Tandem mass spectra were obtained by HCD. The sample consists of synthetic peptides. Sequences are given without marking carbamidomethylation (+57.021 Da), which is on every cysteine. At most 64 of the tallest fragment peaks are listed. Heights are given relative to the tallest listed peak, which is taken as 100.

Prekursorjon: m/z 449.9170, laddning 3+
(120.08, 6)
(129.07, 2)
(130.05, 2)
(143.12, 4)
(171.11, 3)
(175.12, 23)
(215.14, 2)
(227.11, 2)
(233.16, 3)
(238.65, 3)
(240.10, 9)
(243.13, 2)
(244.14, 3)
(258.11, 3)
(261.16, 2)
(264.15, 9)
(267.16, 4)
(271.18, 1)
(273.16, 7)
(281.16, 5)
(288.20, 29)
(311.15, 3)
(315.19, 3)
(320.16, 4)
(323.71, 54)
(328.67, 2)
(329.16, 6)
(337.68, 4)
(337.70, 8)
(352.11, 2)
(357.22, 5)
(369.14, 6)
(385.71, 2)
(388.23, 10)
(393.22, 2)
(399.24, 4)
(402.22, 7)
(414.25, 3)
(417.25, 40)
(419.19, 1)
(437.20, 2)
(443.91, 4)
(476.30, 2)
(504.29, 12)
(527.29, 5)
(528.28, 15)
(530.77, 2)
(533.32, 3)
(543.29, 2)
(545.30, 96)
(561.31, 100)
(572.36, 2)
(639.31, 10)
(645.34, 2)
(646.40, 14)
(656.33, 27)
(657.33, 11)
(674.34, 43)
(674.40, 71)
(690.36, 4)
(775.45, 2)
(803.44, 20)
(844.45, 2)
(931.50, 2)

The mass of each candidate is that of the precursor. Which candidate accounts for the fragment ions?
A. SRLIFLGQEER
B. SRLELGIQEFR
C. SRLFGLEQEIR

Best fit: C
Matches (b and y ions) = 3 for A, 3 for B and 19 for C.

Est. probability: 99%
Labelled peaks:
b5+: 561.31
y4+: 545.30
b6+: 674.40
y5+: 674.34
y3+: 417.25
y2+: 288.20
y5-H2O+: 656.33
y1+: 175.12
b7+: 803.44
y4-NH3+: 528.28
a6+: 646.40
b4+: 504.29
y4-H2O++: 264.15
internal-EQ-H2O: 240.10
b6++: 337.70
y4++: 273.16
b7++: 402.22
y5-NH3++: 329.16
imm F: 120.08
b5++: 281.16
y4-H2O+: 527.29
b3+: 357.22
internal-GL-CO: 143.12
y5++: 337.68
prec-H2O+++: 443.91
y3-H2O+: 399.24
internal-GL: 171.11
internal-EQ: 258.11
internal-LF-CO: 233.16
b2+: 244.14
a5+: 533.32
internal-LE: 243.13
y5-H2O++: 328.67
y7+: 844.45
a4+: 476.30
a7+: 775.45
internal-LF: 261.16
b7-H2O++: 393.22
b8+: 931.50
b2-NH3+: 227.11
b9++: 530.77
internal-LE-CO: 215.14
y6-NH3++: 385.71
y2-NH3+: 271.18